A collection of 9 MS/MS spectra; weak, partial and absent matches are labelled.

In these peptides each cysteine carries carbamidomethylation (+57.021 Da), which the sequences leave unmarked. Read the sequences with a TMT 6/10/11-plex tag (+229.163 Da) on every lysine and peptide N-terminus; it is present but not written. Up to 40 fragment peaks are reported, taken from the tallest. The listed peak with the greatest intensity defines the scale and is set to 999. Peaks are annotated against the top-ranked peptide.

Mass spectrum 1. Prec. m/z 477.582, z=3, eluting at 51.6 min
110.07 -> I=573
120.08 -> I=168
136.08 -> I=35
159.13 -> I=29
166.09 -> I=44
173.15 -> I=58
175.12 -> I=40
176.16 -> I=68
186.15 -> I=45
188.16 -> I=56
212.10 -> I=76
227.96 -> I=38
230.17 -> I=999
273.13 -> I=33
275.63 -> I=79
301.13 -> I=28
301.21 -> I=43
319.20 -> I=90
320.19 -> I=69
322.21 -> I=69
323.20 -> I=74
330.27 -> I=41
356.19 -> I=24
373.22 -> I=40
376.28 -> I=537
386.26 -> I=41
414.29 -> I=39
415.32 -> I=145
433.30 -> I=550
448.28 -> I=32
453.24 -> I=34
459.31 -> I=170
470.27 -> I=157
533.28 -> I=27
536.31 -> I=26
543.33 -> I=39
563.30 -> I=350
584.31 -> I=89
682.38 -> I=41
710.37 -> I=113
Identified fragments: {"whole tag": 230.17, "Imm-H": 110.07, "b3": 563.30, "Imm-F": 120.08, "y4": 470.27, "b4": 710.37, "y5": 584.31, "b1": 301.21, "a4": 682.38, "y3": 373.22, "y1": 175.12, "y4-NH3": 453.24, "b2": 448.28, "y3-NH3": 356.19}
Potential peptides:
#1 AFDFHNPPTR: 95%
Molecular formula: C63[13C]4H96N17[15N]O17
Calculated mass: 1429.7305 Da
Intensity explained: 52%
Neutral mass: 1429.724 Da

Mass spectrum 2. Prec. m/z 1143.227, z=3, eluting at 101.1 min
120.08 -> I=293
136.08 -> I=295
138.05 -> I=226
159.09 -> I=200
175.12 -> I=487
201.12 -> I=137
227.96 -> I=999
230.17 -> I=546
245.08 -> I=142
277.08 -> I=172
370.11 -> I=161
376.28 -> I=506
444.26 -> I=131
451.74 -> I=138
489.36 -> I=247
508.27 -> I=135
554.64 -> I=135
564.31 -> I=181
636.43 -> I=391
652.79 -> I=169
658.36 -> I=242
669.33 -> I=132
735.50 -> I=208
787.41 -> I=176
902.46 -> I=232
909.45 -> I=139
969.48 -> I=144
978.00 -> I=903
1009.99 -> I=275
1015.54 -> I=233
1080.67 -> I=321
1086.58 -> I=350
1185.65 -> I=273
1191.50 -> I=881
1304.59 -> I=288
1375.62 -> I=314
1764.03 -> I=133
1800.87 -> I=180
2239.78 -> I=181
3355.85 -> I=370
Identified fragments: none made
Potential peptides: no reliable match
Neutral mass: 3426.659 Da

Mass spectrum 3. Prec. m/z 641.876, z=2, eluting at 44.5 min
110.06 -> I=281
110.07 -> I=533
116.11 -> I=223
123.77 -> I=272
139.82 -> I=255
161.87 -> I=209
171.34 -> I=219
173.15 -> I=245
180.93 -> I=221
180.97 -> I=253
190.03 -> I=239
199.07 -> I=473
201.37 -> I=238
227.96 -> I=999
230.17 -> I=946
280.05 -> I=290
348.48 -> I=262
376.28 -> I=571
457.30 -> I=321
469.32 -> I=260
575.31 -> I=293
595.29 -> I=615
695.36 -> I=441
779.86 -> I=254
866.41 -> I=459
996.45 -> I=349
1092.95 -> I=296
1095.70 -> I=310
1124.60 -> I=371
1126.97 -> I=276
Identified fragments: none made
Potential peptides: no confident match
Neutral mass: 1281.737 Da

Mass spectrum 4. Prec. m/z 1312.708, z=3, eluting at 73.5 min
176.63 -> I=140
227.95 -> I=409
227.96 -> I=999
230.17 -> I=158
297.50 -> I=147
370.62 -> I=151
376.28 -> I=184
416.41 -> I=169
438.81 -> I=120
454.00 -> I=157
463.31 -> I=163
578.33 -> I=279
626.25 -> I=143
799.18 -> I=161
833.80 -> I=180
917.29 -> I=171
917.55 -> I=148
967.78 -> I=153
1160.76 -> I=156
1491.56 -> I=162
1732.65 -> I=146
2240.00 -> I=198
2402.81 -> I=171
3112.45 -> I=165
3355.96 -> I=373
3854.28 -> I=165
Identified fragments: none made
Potential peptides: no reliable match
Neutral mass: 3935.102 Da

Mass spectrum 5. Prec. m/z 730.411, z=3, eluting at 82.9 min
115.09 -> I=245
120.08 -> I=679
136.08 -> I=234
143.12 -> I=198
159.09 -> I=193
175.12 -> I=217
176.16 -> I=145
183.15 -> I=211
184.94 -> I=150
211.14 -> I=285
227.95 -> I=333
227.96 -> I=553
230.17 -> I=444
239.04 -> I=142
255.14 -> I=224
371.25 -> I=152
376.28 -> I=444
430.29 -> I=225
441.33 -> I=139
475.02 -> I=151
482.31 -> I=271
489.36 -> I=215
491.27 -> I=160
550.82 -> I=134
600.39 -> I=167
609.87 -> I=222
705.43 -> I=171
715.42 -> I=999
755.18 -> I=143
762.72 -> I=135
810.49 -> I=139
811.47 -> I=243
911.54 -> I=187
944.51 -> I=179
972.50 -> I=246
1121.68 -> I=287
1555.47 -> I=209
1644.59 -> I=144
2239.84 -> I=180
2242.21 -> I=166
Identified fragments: {"b5": 715.42, "whole tag": 230.17, "y4": 482.31, "b7": 972.50, "y7": 811.47, "b2": 430.29, "y2-NH3": 255.14, "y1": 175.12, "a7": 944.51, "b4": 600.39}
Potential peptides:
#1 SLLGDPCPPLVETVPLPR: 90%
Molecular formula: C96[13C]4H166N23[15N]O28S
Calculated mass: 2188.2129 Da
Intensity explained: 32%
Neutral mass: 2188.211 Da

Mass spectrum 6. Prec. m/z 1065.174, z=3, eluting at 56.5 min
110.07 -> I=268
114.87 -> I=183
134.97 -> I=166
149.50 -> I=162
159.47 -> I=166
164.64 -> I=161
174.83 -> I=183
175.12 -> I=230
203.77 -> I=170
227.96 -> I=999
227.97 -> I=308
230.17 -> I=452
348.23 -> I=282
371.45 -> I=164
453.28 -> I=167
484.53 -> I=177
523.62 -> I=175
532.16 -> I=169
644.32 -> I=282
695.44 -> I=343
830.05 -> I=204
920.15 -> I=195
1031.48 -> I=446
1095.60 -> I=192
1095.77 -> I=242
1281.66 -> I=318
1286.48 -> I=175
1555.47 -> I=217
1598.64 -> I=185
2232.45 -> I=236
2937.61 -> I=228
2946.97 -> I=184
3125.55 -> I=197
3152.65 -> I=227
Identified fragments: {"whole tag": 230.17, "b7": 1031.48, "y3": 695.44, "y9": 1281.66, "b4": 644.32, "y3++": 348.23, "Imm-H": 110.07, "y1": 175.12, "y7": 1095.60}
Potential peptides:
#1 GNENLCNHENCEVIADVDADKYR: 90%
Molecular formula: C126[13C]8H211N37[15N]2O47S2
Calculated mass: 3192.4970 Da
Intensity explained: 33%
Neutral mass: 3192.500 Da

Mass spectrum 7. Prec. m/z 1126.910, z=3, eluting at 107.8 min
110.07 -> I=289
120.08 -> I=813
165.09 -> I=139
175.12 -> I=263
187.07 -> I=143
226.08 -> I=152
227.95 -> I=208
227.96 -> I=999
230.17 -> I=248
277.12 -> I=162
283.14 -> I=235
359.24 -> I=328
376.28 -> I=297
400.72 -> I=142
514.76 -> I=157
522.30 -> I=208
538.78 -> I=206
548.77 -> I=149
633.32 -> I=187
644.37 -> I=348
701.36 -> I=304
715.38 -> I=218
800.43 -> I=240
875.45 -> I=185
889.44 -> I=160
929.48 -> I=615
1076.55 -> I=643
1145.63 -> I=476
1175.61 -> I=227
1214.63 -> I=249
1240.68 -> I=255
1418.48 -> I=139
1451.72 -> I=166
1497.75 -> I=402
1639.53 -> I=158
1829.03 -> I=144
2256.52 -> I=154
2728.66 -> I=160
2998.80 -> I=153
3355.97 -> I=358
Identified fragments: {"Imm-F": 120.08, "y10": 1145.63, "y3": 359.24, "y1": 175.12, "b9": 1240.68, "whole tag": 230.17, "int(PGQ)": 283.14, "b4": 715.38, "y4": 522.30}
Potential peptides:
#1 EDIQANQLVMGEFEVSDVPGQIIDYIAR: 60%
Neutral mass: 3377.708 Da

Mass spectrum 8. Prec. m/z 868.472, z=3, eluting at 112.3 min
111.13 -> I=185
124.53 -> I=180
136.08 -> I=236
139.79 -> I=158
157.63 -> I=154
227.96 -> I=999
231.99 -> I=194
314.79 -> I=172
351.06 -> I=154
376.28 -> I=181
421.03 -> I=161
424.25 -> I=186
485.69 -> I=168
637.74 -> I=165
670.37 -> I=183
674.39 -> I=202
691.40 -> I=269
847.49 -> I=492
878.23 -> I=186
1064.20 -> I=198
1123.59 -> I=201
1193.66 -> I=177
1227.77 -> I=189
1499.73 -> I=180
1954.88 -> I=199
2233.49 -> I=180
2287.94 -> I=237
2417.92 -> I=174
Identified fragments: none made
Potential peptides: no reliable match
Neutral mass: 2602.394 Da

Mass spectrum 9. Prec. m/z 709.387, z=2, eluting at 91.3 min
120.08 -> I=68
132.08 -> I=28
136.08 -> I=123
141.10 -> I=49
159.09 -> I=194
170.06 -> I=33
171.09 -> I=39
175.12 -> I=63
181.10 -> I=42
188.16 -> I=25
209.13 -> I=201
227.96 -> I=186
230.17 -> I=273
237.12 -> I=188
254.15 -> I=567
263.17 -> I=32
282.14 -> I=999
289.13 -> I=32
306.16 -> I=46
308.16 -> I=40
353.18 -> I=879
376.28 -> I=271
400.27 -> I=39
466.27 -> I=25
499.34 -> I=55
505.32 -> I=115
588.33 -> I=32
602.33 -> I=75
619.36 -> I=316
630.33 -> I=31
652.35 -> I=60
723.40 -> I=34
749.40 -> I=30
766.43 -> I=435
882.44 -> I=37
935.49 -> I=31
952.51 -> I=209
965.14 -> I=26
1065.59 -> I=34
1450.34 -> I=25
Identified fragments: none made
Potential peptides: unknown
Neutral mass: 1416.759 Da

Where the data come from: Biological source: Drosophila melanogaster. 18-24 h embryos lysed in NP40 buffer; anti-HA magnetic bead IP; methanol/chloroform precipitation, trypsin digestion, TMT10plex labelling, pooled; MudPIT (C18/SCX) nanoLC-MS/MS with data-dependent HCD on Orbitrap. Conditions of this sample: material: embryos; time: 18-24 h after egg laying; extract: anti-HA immunoprecipitation; mixed conditions: BRWD3-HA IP and Oregon-R control IP, 3 replicates each. The protease here was trypsin. The spectra come from Orbitrap Fusion, and fragmentation was by HCD.